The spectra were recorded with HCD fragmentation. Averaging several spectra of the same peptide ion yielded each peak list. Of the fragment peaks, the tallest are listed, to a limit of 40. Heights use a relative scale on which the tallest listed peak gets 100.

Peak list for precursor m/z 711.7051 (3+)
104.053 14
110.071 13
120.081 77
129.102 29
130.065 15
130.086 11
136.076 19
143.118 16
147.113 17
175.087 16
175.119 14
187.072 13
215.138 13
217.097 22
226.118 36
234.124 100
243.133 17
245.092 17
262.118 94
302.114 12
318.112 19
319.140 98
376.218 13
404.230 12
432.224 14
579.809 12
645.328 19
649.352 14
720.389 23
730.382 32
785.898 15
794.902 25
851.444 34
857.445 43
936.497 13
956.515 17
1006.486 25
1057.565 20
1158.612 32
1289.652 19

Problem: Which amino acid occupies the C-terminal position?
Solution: K, lysine.

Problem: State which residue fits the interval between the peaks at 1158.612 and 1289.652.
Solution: The gap amounts to 131.040; the matching residue is methionine (M) at residue mass 131.040.

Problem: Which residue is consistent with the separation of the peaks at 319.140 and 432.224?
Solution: A gap of 113.084 fits leucine or isoleucine (L/I), residue mass 113.084.

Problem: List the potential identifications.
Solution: NFGIIEGLMTTVHATTATQK
Confidence in the match: 0.99
Lower-ranked matches: none found

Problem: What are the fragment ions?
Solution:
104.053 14 immonium M
110.071 13 immonium H
120.081 77 immonium F
129.102 29 y1-H2O
130.065 15 ?
130.086 11 y1-NH3
136.076 19 ?
143.118 16 ?
147.113 17 y1
175.087 16 ?
175.119 14 ?
187.072 13 internal EG
215.138 13 internal IE-CO
217.097 22 ?
226.118 36 ?
234.124 100 a2
243.133 17 internal IE
245.092 17 b2-NH3
262.118 94 b2
302.114 12 b3-NH3
318.112 19 ?
319.140 98 b3
376.218 13 y3
404.230 12 a4
432.224 14 b4
579.809 12 y11 2+
645.328 19 y12 2+
649.352 14 y6
720.389 23 y7
730.382 32 y14 2+
785.898 15 y15-H2O 2+
794.902 25 y15 2+
851.444 34 y16 2+
857.445 43 y8
936.497 13 y18 2+
956.515 17 y9
1006.486 25 ?
1057.565 20 y10
1158.612 32 y11
1289.652 19 y12

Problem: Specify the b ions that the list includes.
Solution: b2, b3 and b4.

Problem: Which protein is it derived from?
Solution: Glyceraldehyde-3-phosphate dehydrogenase A (gapA, P0A9B2), residues 165 to 184.

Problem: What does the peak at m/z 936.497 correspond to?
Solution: Peak m/z 936.497 -> y18 2+: the last 18 residues (GIIEGLMTTVHATTATQK), charge 2+.